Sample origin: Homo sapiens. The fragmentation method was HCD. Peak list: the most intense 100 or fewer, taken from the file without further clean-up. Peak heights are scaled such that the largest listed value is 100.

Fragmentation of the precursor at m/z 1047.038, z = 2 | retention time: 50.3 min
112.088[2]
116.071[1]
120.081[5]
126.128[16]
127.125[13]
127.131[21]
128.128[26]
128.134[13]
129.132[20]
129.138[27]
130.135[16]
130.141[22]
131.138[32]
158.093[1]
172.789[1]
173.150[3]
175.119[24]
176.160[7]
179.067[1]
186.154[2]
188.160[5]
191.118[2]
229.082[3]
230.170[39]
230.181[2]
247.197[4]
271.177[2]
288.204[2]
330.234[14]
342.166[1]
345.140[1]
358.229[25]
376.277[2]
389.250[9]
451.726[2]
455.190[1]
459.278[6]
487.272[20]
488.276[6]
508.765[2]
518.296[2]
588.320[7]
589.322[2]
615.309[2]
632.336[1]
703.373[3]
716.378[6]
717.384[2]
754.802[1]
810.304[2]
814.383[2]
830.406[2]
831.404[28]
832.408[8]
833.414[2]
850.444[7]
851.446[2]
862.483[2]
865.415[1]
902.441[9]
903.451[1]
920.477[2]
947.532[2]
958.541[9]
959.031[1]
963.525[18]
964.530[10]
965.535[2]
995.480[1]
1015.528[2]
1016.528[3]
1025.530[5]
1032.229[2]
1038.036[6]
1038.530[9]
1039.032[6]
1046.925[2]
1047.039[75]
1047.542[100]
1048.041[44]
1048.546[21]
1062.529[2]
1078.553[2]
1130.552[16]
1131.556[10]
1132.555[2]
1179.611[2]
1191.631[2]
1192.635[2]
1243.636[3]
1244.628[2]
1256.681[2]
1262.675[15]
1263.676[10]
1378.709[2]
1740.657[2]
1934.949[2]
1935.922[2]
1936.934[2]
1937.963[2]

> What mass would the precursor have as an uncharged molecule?
2092.061 Da, obtained as 2 × (m/z − 1.00728).

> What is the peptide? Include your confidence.
TKQETQDALDIFANETLR (prob. 85%)

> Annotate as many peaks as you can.
175.119 is y1 | 288.204 is y2 | 389.250 is y3 | 518.296 is y4 | 632.336 is y5 | 703.373 is y6 | 850.444 is y7 | 963.525 is y8 | 1078.553 is y9 | 1191.631 is y10 | 1262.675 is y11 | 1243.636 is b11 | 158.093 is y1-NH3 | 271.177 is y2-NH3 | 615.309 is y5-NH3 | 1038.036 is precursor-H2O++ | 1038.530 is precursor-NH3++ | 345.140 is internal-TQD | 112.088 is Imm-R-NH3 | 120.081 is Imm-F | 851.446 is y7 13C | 964.530 is y8 13C | 965.535 is y8 13C2 | 1039.032 is precursor-NH3++ 13C | 1192.635 is y10 13C | 1263.676 is y11 13C

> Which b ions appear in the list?
b11.

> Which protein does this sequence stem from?
Phospholipid-transporting ATPase IC (ATP8B1, O43520), residues 635 to 652.

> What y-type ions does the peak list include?
y1, y2, y3, y4, y5, y6, y7, y8, y9, y10 and y11.

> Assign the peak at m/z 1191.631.
The ion observed at m/z 1191.631 is y10. It represents the last 10 residues (LDIFANETLR), charge 1+.